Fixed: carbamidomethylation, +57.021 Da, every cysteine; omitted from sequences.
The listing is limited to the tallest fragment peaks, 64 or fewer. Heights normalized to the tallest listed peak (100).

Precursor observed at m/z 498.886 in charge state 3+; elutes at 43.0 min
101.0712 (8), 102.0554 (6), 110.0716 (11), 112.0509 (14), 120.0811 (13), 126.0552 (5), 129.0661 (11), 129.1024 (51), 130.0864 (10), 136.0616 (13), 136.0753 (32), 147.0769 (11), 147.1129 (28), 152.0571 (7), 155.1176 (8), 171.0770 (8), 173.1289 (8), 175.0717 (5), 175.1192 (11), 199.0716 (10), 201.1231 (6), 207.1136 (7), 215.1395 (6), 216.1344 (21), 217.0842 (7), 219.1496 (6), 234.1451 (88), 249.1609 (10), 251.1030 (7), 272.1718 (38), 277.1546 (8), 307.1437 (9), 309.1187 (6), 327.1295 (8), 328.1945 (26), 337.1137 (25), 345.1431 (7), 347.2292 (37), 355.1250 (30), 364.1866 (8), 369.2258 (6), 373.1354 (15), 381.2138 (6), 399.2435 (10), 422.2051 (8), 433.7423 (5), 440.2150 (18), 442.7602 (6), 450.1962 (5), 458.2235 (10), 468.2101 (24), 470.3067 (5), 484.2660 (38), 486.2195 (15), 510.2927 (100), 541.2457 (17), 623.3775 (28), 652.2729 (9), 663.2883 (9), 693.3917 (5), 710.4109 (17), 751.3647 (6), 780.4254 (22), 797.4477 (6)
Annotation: 129.1024 = y1-H2O+, 136.0753 = Y immonium, 147.1129 = y1+, 541.2457 = y4+, 120.0811 = F immonium, 130.0864 = y1-NH3+, 307.1437 = y2+, 663.2883 = b5+, 652.2729 = y5-NH3+, 101.0712 = Q immonium
Peptide candidates:
1. NYRDNYQSFCK - very likely
Modified residues: only the fixed ones
Chemical formula: C64H91N19O21S
Calculated mass: 1493.6358 Da
Backbone bonds with an ion: 4 of 10
Precursor neutral mass: 1493.636 Da

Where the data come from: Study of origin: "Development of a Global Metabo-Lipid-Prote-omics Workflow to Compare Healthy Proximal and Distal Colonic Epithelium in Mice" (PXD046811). The biological material was derived from Mus musculus. Conditions of this sample: genotype: wild type; health: healthy. Proteolysis: trypsin. Fragmentation by HCD; spectra measured on Q Exactive HF-X.